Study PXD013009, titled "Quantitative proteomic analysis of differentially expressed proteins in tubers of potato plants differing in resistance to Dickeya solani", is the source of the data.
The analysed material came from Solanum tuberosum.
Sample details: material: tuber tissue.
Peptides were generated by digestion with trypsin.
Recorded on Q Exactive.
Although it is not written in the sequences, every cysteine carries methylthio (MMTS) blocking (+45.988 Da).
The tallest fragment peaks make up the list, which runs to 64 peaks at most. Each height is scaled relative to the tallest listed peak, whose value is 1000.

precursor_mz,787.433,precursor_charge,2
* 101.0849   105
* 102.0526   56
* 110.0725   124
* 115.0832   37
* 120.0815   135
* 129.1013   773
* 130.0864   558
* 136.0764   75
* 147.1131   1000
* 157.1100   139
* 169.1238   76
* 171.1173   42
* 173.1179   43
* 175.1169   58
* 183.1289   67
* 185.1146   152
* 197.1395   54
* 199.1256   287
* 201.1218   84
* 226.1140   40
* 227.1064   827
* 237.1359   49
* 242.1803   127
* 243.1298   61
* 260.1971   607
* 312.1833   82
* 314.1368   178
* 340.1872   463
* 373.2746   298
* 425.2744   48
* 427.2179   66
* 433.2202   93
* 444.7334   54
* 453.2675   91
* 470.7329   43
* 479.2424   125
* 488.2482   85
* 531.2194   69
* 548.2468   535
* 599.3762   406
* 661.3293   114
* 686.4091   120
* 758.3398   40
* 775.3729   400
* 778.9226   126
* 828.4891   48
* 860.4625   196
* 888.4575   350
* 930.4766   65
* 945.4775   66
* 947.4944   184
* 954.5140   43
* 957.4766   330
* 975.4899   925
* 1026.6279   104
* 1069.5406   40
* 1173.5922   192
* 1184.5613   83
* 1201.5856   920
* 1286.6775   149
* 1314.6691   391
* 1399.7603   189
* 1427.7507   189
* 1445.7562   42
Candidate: RFEDLNLSPELLK
How sure: firm, 99%
Modifications: none | Elemental formula: C71H116N18O22 | Calculated monoisotopic mass: 1572.8512 Da | Backbone bonds with an ion: 9 of 12 | Measured neutral mass: 1572.851 Da | Order not shown by the fragments: R1-E3, P9-E10
Peak annotations: 120.08 imm(F); 129.10 y1-H2O; 130.09 y1-NH3; 147.11 y1; 201.12 internal LS; 260.20 y2; 314.14 internal SPE; 340.19 internal PEL; 427.22 internal LSPE; 433.22 b3; 444.73 b7++; 453.27 internal PELL; 479.24 b8-H2O++; 488.25 b8++; 531.22 b4-NH3; 548.25 b4; 599.38 y5; 661.33 b5; 686.41 y6; 758.34 b6-NH3; 775.37 b6; 778.92 prec-NH3++; 860.46 a7; 888.46 b7; 947.49 a8; 957.48 b8-H2O; 975.49 b8; 1026.63 y9; 1173.59 a10; 1184.56 b10-NH3; 1201.59 b10; 1286.68 a11; 1314.67 b11; 1399.76 a12; 1427.75 b12